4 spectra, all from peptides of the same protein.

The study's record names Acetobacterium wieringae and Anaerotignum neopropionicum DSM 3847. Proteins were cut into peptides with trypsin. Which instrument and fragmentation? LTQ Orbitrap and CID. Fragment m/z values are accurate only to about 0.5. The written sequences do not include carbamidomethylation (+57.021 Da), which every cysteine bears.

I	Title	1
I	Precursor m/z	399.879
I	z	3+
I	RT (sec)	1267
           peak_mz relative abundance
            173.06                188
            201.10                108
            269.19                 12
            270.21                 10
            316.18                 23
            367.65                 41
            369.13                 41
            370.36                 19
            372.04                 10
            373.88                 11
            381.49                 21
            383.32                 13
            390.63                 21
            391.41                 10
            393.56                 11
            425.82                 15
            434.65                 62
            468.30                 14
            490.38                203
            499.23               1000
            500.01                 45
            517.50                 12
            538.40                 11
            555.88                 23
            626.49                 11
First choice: SLEEISAVGHR [0.99]
Peak identities: a2 (173.06); b2 (201.10); y3 (369.13); y9-H2O^2 (490.38); y9^2 (499.23); y10^2 (555.88)

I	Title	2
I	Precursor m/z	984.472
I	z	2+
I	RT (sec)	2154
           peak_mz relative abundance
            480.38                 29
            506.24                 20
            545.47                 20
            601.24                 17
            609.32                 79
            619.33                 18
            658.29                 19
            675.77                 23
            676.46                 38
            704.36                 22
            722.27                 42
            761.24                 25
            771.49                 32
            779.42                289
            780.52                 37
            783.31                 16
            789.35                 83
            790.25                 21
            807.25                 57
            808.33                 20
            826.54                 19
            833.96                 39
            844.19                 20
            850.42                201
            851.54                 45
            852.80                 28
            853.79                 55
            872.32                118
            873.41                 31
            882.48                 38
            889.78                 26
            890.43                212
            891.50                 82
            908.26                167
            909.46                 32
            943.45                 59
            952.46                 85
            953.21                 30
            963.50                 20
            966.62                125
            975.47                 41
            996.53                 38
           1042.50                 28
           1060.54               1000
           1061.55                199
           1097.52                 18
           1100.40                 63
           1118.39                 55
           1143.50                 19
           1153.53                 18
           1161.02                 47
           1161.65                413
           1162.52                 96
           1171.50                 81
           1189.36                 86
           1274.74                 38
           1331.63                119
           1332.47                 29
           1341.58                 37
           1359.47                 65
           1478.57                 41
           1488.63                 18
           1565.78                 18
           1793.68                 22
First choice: SVDTSM[Oxidation]GLTPLAGLEM[Oxidation]GTR [0.99]
Peak identities: y4 (480.38); y6-H2O (704.36); y6 (722.27); y7-H2O (761.24); y7 (779.42); y7 13C (780.52); b8-H2O (789.35); b8-H2O 13C (790.25); b8 (807.25); b8 13C (808.33); y16^2 (833.96); y8 (850.42); y8 13C (851.54); b9-H2O (890.43); b9-H2O 13C (891.50); b9 (908.26); b9 13C (909.46); y9 (963.50); parent-H2O^2 (975.47); y10-H2O (1042.50); y10 (1060.54); y10 13C (1061.55); b11-H2O (1100.40); b11 (1118.39); y11-H2O (1143.50); y11 (1161.65); y11 13C (1162.52); b12-H2O (1171.50); b12 (1189.36); y12 (1274.74); y13 (1331.63); y13 13C (1332.47); b14-H2O (1341.58); b14 (1359.47); y14 (1478.57); b15 (1488.63); b18 (1793.68)

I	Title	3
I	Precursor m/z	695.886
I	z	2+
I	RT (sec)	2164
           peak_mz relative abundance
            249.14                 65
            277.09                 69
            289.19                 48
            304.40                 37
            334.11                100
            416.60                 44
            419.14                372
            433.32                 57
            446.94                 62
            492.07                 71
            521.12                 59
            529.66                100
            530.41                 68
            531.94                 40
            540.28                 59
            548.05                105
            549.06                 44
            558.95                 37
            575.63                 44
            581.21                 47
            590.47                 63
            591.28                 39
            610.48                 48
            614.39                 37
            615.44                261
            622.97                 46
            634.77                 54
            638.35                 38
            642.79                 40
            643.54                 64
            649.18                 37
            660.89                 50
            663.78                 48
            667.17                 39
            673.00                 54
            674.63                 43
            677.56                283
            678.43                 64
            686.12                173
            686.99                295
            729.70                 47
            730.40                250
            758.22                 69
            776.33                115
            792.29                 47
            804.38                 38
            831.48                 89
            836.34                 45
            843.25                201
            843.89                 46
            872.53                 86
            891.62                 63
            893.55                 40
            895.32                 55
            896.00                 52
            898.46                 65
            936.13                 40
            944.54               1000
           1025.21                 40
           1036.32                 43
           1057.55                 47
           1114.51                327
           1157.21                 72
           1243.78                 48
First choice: YLGITIDPVANSK [0.99]
Peak identities: a2 (249.14); b2 (277.09); b3 (334.11); y4 (419.14); y10^2 (529.66); b5 (548.05); b5 13C (549.06); y6 (615.44); parent-H2O^2 (686.99); y7 (730.40); b7-H2O (758.22); b7 (776.33); y8 (843.25); y9 (944.54); y10 (1057.55); y11 (1114.51)

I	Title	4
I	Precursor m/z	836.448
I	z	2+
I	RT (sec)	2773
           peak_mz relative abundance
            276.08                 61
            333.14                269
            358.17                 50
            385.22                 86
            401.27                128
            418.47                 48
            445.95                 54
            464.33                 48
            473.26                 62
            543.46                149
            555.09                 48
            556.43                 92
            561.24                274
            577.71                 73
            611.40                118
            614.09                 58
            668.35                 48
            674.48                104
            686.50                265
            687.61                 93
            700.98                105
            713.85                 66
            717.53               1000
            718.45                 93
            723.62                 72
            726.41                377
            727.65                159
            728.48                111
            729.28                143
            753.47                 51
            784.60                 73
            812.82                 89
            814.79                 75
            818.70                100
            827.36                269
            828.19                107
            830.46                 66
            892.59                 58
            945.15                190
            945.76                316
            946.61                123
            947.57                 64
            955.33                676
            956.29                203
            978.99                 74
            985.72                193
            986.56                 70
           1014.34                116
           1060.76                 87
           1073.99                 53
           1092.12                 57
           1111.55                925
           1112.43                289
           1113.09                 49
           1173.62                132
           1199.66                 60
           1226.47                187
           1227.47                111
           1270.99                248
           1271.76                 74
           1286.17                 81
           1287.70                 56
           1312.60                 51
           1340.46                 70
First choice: CGDIDPAIIPFLVNK [0.99]
Peak identities: b3 (333.14); b4 (445.95); y4 (473.26); y10^2 (556.43); b5 (561.24); y11^2 (614.09); y6 (717.53); y6 13C (718.45); b7 (729.28); parent-H2O^2 (827.36); y7 (830.46); b9 (955.33); b9 13C (956.29); y9 (1014.34); y10 (1111.55); y10 13C (1112.43); b11 (1199.66); y11 (1226.47); y11 13C (1227.47); b12 (1312.60)

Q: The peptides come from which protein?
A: Acetate kinase (ackA, A0ABY6HA57, Acetobacterium wieringae).

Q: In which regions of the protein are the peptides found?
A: SLEEISAVGHR (81-91), SVDTSMGLTPLAGLEMGTR (223-241), CGDIDPAIIPFLVNK (242-256), YLGITIDPVANSK (348-360).

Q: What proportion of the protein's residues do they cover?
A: 15% (58 of 396 residues).